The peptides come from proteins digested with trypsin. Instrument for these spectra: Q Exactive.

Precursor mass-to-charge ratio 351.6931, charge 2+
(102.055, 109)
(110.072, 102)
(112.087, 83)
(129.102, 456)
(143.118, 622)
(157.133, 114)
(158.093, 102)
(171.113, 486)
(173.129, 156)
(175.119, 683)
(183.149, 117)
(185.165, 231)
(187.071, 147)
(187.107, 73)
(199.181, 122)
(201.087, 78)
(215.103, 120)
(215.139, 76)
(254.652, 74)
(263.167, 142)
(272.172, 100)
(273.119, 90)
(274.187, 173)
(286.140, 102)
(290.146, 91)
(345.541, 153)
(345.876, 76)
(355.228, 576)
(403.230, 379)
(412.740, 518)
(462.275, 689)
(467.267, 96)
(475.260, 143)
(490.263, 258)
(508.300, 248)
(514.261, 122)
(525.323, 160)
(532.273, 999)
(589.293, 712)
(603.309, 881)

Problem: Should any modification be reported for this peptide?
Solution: No reportable modification.

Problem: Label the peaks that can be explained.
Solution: imm. E = 102.055 | y1-H2O+ = 129.102 | a2+ = 143.118 | b2+ = 171.113 | y4+ = 403.230 | y5-H2O+ = 514.261 | y5+ = 532.273 | y6+ = 603.309

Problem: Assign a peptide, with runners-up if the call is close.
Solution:
#1 VAEANAK (confidence 95%)

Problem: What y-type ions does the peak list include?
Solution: y4, y5 and y6.

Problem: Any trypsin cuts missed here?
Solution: None were missed.

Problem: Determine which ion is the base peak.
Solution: The peak at m/z 532.273 is the ion y5+, which here means the last 5 residues (EANAK), charge 1+.

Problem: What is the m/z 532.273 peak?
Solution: At m/z 532.273: y5+, corresponding to the last 5 residues (EANAK), charge 1+.